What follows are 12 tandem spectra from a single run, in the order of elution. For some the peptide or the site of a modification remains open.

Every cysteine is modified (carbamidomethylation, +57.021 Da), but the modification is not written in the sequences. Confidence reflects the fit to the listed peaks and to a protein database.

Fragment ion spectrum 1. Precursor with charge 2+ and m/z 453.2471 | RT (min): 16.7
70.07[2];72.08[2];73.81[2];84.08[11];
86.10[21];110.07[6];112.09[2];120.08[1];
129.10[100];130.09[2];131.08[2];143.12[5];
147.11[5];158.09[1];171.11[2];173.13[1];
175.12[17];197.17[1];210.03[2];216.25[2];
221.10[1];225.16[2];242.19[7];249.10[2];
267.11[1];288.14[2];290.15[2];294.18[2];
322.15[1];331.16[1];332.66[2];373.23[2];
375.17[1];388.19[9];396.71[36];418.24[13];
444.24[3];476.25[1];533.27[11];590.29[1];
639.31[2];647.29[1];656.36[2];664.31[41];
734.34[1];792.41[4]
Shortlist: {"IKMDKDR": "99%"}
Assigned peaks:
175.12  y1 +R
290.15  y2 +D
418.24  y3 +K
533.27  y4 +D
664.31  y5 +M
332.66  y5 2+
792.41  y6 +K
396.71  y6 2+
242.19  b2 +IK
373.23  b3 +M
158.09  y1-NH3
388.19  y6-NH3 2+
225.16  b2-NH3
444.24  parent-H2O 2+
375.17  internal KMD
84.08  immonium K-NH3
86.10  immonium L/I
112.09  immonium R-NH3

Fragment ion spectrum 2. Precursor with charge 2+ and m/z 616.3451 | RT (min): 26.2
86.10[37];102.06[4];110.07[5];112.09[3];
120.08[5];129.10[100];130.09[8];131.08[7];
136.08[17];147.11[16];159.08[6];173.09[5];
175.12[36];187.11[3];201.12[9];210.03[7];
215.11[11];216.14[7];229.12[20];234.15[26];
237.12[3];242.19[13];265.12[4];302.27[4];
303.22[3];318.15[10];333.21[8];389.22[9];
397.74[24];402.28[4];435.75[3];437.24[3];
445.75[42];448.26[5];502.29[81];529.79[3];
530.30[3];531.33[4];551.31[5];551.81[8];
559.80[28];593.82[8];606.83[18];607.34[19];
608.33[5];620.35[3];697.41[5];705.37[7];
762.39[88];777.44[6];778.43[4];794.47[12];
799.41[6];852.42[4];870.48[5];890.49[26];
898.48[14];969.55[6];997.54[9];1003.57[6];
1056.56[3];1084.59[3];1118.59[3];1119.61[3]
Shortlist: {"IDIKGCEVK[Methyl]R": "65%", "IDIKGCE[Methyl]VKR": "25%", "IDIK[Methyl]GCEVKR": "10%"}
Too few site-determining ions to place the modification firmly.
Assigned peaks, assuming the first:
175.12  y1 +R
705.37  y5
762.39  y6 +G
890.49  y7 +K
445.75  y7 2+
1003.57  y8 +I
502.29  y8 2+
559.80  y9 2+ +D
229.12  b2 +ID
437.24  y7-NH3 2+
201.12  a2
607.34  parent-H2O 2+
242.19  internal IK
86.10  immonium L/I
102.06  immonium E
112.09  immonium R-NH3

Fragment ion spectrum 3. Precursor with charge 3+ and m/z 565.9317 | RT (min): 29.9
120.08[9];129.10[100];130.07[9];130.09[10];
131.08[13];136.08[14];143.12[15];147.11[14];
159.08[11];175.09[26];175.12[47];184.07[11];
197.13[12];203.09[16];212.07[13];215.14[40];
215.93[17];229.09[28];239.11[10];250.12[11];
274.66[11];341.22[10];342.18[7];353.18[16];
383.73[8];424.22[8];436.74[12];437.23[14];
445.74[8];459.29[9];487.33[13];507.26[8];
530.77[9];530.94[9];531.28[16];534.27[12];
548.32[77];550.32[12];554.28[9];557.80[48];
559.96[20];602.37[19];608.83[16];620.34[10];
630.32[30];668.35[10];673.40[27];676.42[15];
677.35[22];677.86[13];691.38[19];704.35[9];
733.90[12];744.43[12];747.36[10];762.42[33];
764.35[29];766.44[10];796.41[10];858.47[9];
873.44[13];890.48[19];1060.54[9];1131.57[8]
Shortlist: {"MASM[Oxidation]GAASDNAADLAKR": "98%"}
Assigned peaks:
175.12  y1 +R
487.33  y4 +LAK
602.37  y5 +D
673.40  y6 +A
744.43  y7 +A
858.47  y8 +N
1060.54  y10 +SD
530.77  y10 2+
1131.57  y11 +A
630.32  y13 2+ +GA
747.36  y15 2+ +SM[Oxidation]
203.09  b2 +MA
175.09  a2

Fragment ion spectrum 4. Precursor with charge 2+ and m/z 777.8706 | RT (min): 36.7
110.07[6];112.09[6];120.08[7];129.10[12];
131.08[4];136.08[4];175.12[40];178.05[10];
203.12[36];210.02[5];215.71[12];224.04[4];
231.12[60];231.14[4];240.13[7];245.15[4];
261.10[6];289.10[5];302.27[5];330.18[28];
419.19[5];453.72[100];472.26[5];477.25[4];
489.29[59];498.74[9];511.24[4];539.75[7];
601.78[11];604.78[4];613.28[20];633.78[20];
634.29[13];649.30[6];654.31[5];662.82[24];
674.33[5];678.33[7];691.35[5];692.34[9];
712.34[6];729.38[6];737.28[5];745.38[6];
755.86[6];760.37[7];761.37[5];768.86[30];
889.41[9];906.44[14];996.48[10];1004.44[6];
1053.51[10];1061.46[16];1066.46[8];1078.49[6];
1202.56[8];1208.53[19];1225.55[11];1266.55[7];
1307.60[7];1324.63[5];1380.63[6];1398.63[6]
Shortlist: {"MVVFGDSQSDTGRR": "99%"}
Assigned peaks:
175.12  y1 +R
489.29  y4 +TGR
691.35  y6 +SD
906.44  y8 +SQ
453.72  y8 2+
511.24  y9 2+ +D
1078.49  y10 +G
539.75  y10 2+
1225.55  y11 +F
613.28  y11 2+
1324.63  y12 +V
662.82  y12 2+
712.34  y13 2+ +V
231.12  b2 +MV
330.18  b3 +V
477.25  b4 +F
649.30  b6 +GD
1066.46  b10
1380.63  b13 +TGR
472.26  y4-NH3
889.41  y8-NH3
1004.44  y9-NH3
1061.46  y10-NH3
1208.53  y11-NH3
1307.60  y12-NH3
654.31  y12-NH3 2+
203.12  a2
768.86  parent-H2O 2+
419.19  internal VFGD
112.09  immonium R-NH3
120.08  immonium F

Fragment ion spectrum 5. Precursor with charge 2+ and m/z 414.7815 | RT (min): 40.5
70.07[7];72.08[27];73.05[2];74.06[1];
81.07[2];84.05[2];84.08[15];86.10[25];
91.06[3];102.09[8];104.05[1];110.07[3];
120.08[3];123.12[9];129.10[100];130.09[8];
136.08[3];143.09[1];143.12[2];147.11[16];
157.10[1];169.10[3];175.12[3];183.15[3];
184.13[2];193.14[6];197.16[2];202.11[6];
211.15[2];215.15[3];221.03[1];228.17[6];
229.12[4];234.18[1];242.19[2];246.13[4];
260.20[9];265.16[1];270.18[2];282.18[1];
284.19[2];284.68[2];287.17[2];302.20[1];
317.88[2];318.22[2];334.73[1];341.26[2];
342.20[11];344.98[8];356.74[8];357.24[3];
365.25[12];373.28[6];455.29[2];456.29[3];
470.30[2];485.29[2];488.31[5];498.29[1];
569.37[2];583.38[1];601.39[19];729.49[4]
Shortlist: {"VKIDILK": "99%"}
Assigned peaks:
147.11  y1 +K
260.20  y2 +L
373.28  y3 +I
488.31  y4 +D
601.39  y5 +I
729.49  y6 +K
365.25  y6 2+
228.17  b2 +VK
341.26  b3 +I
569.37  b5 +DI
129.10  y1-H2O
130.09  y1-NH3
242.19  y2-H2O
470.30  y4-H2O
583.38  y5-H2O
356.74  y6-NH3 2+
211.15  b2-NH3
342.20  internal IDI
455.29  internal IDIL
72.08  immonium V
84.08  immonium K-NH3
86.10  immonium L/I

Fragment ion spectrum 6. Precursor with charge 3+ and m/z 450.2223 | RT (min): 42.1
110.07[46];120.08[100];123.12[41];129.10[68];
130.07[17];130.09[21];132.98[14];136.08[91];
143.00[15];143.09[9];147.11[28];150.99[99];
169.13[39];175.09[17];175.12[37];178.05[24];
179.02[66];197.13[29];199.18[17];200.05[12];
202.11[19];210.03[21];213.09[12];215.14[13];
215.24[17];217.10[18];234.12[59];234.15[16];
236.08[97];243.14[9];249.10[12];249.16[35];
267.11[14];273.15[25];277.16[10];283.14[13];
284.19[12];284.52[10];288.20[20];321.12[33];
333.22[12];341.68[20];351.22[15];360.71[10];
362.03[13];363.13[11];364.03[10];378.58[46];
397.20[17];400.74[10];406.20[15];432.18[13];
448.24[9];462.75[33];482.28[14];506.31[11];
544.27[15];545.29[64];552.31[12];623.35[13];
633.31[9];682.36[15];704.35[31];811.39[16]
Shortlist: {"NFYIEHPDVSK": "99%"}
Assigned peaks:
147.11  y1 +K
234.15  y2 +S
333.22  y3 +V
448.24  y4 +D
545.29  y5 +P
273.15  y5 2+
682.36  y6 +H
341.68  y6 2+
811.39  y7 +E
406.20  y7 2+
462.75  y8 2+ +I
544.27  y9 2+ +Y
129.10  y1-H2O
130.09  y1-NH3
397.20  y7-H2O 2+
234.12  a2
110.07  immonium H
120.08  immonium F
136.08  immonium Y

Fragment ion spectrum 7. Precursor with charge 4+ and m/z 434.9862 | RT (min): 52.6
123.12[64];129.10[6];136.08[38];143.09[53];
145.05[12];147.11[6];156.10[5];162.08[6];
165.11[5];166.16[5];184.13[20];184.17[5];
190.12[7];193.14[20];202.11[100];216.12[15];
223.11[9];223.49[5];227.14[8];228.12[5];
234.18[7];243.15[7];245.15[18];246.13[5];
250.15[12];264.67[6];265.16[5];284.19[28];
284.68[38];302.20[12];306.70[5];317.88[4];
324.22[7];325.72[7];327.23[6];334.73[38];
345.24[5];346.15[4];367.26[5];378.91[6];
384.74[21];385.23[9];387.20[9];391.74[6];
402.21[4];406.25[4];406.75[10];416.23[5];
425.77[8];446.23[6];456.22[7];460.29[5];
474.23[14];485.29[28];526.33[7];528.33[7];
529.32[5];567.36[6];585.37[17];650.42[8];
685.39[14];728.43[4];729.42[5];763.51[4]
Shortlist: {"RTESYSSYIYKVLK": "90%"}
Assigned peaks:
147.11  y1 +K
650.42  y5
763.51  y6 +I
387.20  b3 +RTE
474.23  b4 +S
129.10  y1-H2O
456.22  b4-H2O
446.23  a4
136.08  immonium Y

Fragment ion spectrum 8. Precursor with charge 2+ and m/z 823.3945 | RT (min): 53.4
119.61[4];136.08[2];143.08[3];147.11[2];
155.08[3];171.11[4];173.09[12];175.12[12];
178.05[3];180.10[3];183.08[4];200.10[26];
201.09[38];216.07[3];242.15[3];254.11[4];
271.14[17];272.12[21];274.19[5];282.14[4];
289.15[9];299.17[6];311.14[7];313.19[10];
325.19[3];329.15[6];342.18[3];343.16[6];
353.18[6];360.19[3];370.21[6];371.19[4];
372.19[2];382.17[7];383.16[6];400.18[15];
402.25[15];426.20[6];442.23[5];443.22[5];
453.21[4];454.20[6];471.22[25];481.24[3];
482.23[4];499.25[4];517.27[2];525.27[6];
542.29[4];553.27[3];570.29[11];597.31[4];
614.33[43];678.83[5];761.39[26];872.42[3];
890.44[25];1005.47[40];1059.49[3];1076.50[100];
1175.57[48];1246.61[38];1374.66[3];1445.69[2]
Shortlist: {"AEAQAVADEFPDQVR": "99%"}
Assigned peaks:
175.12  y1 +R
274.19  y2 +V
402.25  y3 +Q
517.27  y4 +D
614.33  y5 +P
761.39  y6 +F
890.44  y7 +E
1005.47  y8 +D
1076.50  y9 +A
1175.57  y10 +V
1246.61  y11 +A
1374.66  y12 +Q
1445.69  y13 +A
201.09  b2 +AE
272.12  b3 +A
400.18  b4 +Q
471.22  b5 +A
570.29  b6 +V
872.42  y7-H2O
678.83  y12-H2O 2+
183.08  b2-H2O
254.11  b3-H2O
382.17  b4-H2O
383.16  b4-NH3
453.21  b5-H2O
454.20  b5-NH3
553.27  b6-NH3
173.09  a2
372.19  a4
443.22  a5
542.29  a6
171.11  internal AV
200.10  internal AQ
242.15  internal AVA
271.14  internal AQA
299.17  internal QAV
311.14  internal EAQ-H2O
329.15  internal EAQ
343.16  internal DQV
370.21  internal AQAV

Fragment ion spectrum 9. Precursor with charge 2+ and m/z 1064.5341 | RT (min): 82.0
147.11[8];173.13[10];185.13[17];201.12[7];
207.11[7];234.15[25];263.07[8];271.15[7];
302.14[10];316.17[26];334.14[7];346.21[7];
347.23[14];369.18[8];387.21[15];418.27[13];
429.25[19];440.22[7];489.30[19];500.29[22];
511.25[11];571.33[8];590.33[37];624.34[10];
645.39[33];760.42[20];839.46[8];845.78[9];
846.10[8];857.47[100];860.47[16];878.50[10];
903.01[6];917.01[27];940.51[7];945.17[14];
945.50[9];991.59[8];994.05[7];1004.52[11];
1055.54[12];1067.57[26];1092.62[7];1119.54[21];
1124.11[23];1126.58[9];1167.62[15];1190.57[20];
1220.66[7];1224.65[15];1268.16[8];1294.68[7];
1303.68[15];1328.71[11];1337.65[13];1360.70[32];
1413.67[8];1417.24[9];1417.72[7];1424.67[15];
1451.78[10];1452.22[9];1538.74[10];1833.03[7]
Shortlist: {"LGTDKSLFDDEGFLPFAQK": "60%"}
Assigned peaks:
147.11  y1 +K
346.21  y3 +AQ
590.33  y5 +PF
1413.67  y12
1538.74  b14
369.18  b4-H2O
1055.54  parent-H2O 2+

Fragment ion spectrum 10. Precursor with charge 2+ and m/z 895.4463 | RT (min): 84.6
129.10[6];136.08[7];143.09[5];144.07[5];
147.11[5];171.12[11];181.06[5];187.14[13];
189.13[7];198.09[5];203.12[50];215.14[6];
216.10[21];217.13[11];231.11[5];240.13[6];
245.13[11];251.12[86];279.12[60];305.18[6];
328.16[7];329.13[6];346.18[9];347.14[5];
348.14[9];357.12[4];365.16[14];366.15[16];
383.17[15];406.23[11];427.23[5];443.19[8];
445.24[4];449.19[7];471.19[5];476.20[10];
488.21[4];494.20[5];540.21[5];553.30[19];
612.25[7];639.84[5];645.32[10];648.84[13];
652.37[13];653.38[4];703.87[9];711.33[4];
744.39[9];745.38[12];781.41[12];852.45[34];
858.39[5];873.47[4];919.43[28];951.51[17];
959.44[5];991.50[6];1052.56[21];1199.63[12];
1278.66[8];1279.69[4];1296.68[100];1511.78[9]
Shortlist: {"FMSQPFTVAEVFTGTK": "99%"}
Assigned peaks:
147.11  y1 +K
305.18  y3 +GT
406.23  y4 +T
553.30  y5 +F
652.37  y6 +V
781.41  y7 +E
852.45  y8 +A
951.51  y9 +V
1052.56  y10 +T
1199.63  y11 +F
1296.68  y12 +P
648.84  y12 2+
1511.78  y14 +SQ
279.12  b2 +FM
366.15  b3 +S
494.20  b4 +Q
129.10  y1-H2O
1278.66  y12-H2O
639.84  y12-H2O 2+
703.87  y13-H2O 2+
348.14  b3-H2O
476.20  b4-H2O
251.12  a2
198.09  internal SQ-H2O
216.10  internal SQ
217.13  internal PF-CO
245.13  internal PF
328.16  internal PFT-H2O
329.13  internal MSQ-H2O
346.18  internal PFT
347.14  internal MSQ
445.24  internal PFTV
645.32  internal PFTVAE

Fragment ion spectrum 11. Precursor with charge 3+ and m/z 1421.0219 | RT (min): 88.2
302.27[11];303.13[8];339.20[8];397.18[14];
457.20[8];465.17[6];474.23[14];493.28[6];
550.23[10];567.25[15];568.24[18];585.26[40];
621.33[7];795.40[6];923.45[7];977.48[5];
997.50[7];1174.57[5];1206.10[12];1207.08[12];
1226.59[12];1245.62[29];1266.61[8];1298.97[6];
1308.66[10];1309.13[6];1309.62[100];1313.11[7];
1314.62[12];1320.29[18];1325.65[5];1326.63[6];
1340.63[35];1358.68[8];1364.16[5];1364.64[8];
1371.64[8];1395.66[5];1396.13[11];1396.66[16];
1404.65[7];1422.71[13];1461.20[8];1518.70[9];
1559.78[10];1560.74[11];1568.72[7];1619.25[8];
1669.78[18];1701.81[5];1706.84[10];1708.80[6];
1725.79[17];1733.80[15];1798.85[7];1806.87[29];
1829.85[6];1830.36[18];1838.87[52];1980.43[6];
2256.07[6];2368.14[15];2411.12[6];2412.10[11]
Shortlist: {"STNPGQPIQTTTNLQGPD[Methyl]GCNLFVFHIPNTM[Oxidation]TNEALFR": "90%"}
Assigned peaks:
1309.62  y11
1422.71  y12 +I
1559.78  y13 +H
1706.84  y14 +F
1404.65  y24 2+
1461.20  y25 2+ +L
1568.72  y27 2+ +TN
1619.25  y28 2+ +T
1669.78  y29 2+ +T
1733.80  y30 2+ +Q
1838.87  y32 2+ +PI
303.13  b3 +STN
457.20  b5 +PG
585.26  b6 +Q
795.40  b8 +PI
923.45  b9 +Q
1226.59  b12 +TTT
1340.63  b13 +N
1245.62  y11-CH4SO
1395.66  y24-H2O 2+
1396.13  y24-NH3 2+
1830.36  y32-NH3 2+
567.25  b6-H2O
568.24  b6-NH3
339.20  internal QPI
397.18  internal NPGQ
493.28  internal PGQPI
621.33  internal PGQPIQ

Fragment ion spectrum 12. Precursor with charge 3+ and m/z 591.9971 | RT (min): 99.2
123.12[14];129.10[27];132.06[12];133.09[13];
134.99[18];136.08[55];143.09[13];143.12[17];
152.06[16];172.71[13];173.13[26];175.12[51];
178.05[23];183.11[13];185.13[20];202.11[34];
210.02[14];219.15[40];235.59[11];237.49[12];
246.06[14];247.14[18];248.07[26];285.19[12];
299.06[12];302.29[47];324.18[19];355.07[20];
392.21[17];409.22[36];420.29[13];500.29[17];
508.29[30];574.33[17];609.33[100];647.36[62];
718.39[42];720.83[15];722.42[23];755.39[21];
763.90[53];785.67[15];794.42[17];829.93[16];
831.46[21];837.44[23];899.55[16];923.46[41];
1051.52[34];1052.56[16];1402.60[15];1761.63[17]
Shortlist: {"IAMLAICGLIAPEFVR": "90%"}
Assigned peaks:
175.12  y1 +R
647.36  y5
324.18  y5 2+
718.39  y6 +A
185.13  b2 +IA
500.29  b5 +MLA

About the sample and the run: The origin of the sample is Ectocarpus siliculosus. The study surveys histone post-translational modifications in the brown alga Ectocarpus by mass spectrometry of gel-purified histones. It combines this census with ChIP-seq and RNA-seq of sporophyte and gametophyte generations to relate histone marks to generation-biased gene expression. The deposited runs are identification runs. Recorded for this sample: strain: Ec32; material: histones from isolated nuclei; extract: acid-extracted histones, SDS-PAGE gel band, protease digest. Digestion was done with trypsin. Instrument: Q Exactive HF-X; fragmentation: HCD.